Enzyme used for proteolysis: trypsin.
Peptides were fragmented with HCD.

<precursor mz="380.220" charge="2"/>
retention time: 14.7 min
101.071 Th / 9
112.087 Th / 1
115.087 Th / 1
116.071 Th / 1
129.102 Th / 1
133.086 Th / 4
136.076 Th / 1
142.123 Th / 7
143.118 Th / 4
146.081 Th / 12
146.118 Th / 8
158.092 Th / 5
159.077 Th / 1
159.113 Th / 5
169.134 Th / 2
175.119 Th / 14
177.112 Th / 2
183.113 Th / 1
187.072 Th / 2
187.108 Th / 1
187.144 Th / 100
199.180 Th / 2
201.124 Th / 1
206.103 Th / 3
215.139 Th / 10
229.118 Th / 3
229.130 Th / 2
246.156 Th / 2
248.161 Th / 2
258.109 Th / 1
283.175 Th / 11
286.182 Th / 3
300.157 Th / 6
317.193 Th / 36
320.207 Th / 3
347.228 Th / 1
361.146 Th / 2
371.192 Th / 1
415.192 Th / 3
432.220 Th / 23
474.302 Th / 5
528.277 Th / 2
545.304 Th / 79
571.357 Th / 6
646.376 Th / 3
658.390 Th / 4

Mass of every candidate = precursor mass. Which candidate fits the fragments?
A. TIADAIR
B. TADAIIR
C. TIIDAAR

(C)

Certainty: secure, 99%
Assigned peaks: a2 at 187.144 | y5 at 545.304 | y3 at 317.193 | y4 at 432.220 | y1 at 175.119 | b2 at 215.139 | internal IDA at 300.157 | y1-NH3 at 158.092 | y6 at 658.390 | y4-NH3 at 415.192 | internal ID at 229.118 | y2-NH3 at 229.130 | y5-NH3 at 528.277 | internal DA at 187.072 | y2 at 246.156 | internal ID-CO at 201.124 | internal DAA at 258.109 | imm R-NH3 at 112.087 | internal IDAA at 371.192 | internal DA-CO at 159.077